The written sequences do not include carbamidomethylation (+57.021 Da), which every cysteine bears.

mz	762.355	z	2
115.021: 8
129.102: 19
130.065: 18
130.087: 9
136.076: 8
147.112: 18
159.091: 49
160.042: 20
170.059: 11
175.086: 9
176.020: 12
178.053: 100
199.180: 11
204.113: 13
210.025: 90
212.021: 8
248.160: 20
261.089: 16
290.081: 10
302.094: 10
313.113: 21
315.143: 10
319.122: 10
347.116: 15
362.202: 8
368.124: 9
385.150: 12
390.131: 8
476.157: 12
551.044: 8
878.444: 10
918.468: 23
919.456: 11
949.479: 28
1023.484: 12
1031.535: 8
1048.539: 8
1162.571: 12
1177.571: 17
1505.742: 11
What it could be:
#1 WCEVATEDSSVLK: fairly confident
Formula: C65H102N16O24S
Calculated mass: 1522.6974 Da
Explained intensity: 25%
Peptide ends: one end was not made by the enzyme
Peak identities: {"129.102": "y1-H2O+", "130.087": "y1-NH3+", "147.112": "y1+", "159.091": "imm(W)", "319.122": "a2+", "347.116": "b2+", "476.157": "b3+", "878.444": "y8+", "949.479": "y9+", "1048.539": "y10+"}

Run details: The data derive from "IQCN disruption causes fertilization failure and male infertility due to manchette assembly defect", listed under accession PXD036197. organism=Mus musculus. Sample details: strain: C57BL/6J; material: testis; time: 8 weeks of age; extract: calmodulin immunoprecipitation eluate. Protein digestion was performed with trypsin. For these measurements the instrument was Q Exactive HF. Multiply charged fragments may be listed at their singly charged m/z, since the data were charge-deconvoluted.